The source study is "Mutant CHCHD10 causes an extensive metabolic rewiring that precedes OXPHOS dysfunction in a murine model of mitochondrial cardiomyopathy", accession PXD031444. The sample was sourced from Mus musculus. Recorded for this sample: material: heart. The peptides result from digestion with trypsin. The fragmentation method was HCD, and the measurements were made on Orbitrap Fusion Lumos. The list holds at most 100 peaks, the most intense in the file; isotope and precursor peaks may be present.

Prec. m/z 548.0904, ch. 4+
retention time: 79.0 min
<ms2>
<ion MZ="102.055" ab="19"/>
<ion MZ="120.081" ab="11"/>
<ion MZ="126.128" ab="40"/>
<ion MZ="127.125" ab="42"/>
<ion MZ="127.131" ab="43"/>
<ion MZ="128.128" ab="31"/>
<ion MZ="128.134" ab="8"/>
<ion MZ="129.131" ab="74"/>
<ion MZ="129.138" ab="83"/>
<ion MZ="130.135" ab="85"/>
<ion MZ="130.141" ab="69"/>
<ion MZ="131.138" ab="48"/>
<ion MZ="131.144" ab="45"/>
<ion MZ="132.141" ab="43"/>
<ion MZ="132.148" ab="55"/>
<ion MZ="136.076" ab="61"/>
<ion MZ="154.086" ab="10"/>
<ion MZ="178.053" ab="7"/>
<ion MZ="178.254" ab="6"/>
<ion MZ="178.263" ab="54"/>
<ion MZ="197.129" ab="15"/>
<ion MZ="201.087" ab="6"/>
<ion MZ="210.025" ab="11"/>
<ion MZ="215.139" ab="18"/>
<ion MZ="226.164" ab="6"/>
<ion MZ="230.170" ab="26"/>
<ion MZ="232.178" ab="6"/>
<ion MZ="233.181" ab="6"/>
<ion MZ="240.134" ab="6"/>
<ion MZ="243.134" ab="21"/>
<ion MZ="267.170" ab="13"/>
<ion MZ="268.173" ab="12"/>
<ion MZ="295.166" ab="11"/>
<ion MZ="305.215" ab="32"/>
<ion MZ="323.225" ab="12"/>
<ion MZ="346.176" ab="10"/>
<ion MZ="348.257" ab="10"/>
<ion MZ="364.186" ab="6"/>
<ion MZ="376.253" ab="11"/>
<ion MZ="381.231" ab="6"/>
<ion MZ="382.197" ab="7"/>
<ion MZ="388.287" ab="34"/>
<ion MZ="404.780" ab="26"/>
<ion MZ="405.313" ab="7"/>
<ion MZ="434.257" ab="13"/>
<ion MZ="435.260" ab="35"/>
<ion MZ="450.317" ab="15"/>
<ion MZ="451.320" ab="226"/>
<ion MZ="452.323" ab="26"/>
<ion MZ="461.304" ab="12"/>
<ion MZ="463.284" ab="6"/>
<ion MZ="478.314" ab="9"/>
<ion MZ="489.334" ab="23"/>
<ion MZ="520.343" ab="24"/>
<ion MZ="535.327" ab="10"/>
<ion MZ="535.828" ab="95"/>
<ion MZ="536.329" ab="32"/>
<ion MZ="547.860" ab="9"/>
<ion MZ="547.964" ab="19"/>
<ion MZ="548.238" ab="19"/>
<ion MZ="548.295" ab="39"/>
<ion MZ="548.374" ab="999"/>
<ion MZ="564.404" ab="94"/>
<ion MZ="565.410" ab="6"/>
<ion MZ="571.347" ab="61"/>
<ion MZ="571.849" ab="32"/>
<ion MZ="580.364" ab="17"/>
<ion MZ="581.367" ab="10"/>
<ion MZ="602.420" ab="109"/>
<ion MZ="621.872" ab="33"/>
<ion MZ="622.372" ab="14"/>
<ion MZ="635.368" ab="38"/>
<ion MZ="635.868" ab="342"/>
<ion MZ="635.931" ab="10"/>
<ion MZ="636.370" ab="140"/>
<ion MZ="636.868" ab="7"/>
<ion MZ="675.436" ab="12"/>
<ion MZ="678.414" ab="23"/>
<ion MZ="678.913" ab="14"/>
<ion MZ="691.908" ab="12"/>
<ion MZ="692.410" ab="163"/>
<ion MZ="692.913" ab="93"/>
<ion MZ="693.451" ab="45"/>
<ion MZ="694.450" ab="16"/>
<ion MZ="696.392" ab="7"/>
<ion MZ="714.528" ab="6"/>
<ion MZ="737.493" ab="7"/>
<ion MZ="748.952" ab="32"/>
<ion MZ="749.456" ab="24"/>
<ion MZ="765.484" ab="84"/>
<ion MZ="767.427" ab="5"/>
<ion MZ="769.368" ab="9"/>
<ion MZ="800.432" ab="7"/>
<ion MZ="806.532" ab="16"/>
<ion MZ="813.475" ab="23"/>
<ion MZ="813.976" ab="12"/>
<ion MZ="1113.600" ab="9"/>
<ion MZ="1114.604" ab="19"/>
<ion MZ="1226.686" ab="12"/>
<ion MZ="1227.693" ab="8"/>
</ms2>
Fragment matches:
451.320	y1+
226.164	y1++
564.404	y2+
693.451	y3+
806.532	y4+
376.253	b1+
404.780	b2++
478.314	b3++
535.828	b4++
571.347	b5++
635.868	b6++
692.410	b7++
748.952	b8++
813.475	b9++
675.436	y3-H2O+
348.257	a1+
201.087	internal AE
215.139	internal EL-CO
243.134	internal EL
102.055	imm. E
120.081	imm. F
305.215	whole tag
126.128	tag reporter
127.125	tag reporter
127.131	tag reporter
128.128	tag reporter
128.134	tag reporter
129.131	tag reporter
129.138	tag reporter
130.135	tag reporter
130.141	tag reporter
131.138	tag reporter
131.144	tag reporter
132.141	tag reporter
132.148	tag reporter
452.323	y1+ iso1
536.329	b4++ iso1
565.410	y2+ iso1
571.849	b5++ iso1
636.370	b6++ iso1
636.868	b6++ iso2
692.913	b7++ iso1
694.450	y3+ iso1
749.456	b8++ iso1
813.976	b9++ iso1
Putative peptide: (tmtpro)-AK(tmtpro)FDAELLEIK(tmtpro) (secure)
Mods: a TMTpro tag on the N-terminus, a TMTpro tag on K2 and a TMTpro tag on K11 | Chemical formula: C83[13C]21H172N16[15N]6O27 | Monoisotopic mass: 2188.3289 Da | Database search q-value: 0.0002 | Source protein: RWD domain-containing protein 1 (Rwdd1, Q9CQK7) | Protein positions: 156-166